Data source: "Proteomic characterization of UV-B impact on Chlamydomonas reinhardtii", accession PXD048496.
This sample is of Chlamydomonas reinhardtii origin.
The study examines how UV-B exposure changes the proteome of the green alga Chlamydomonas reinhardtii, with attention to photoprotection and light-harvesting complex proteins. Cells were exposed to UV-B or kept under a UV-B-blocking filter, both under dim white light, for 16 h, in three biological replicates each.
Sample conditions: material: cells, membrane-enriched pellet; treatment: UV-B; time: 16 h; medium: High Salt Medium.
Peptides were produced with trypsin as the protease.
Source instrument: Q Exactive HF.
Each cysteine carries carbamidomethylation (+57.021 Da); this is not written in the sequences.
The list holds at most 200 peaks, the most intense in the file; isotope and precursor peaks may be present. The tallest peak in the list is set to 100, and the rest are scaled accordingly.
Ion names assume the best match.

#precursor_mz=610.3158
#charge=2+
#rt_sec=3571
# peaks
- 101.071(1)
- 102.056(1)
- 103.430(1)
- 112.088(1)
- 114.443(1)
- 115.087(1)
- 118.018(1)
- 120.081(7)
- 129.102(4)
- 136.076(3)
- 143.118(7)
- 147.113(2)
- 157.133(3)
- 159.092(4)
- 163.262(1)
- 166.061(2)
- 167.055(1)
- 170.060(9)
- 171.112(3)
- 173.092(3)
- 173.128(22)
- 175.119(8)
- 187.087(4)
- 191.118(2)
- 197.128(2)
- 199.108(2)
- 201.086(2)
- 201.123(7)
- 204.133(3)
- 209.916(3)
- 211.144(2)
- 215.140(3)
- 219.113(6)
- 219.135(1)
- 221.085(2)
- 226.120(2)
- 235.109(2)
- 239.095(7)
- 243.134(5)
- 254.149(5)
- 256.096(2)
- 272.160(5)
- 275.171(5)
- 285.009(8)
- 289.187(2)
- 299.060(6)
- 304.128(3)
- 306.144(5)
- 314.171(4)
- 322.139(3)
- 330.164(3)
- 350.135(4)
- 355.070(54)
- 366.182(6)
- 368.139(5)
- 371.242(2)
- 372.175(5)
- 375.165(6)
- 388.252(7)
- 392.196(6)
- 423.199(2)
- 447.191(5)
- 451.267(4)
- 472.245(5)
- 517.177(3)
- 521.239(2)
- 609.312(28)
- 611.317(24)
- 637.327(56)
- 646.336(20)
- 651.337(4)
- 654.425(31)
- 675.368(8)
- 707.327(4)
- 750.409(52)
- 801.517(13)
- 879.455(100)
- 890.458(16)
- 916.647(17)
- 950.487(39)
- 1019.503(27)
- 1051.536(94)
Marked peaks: y1 +K at 147.113; y2 +G at 204.133; y3 +A at 275.171; y4 +L at 388.252; y6 +EE at 646.336; y8 +ML at 890.458; y9 +E at 1019.503; b2 +SI at 201.123; b3 +E at 330.164; y1-H2O at 129.102; a2 at 173.128; E immonium at 102.056
Top candidate: SIEMLEELAGK (prob. 0.90)
PTMs: none | Precursor error: +0.4 ppm | Intensity explained: 14% | Bonds covered: 7 of 10 | Source protein: Heat shock protein 90C (HSP90C, Q66T67) | Observed mass: 1218.617 Da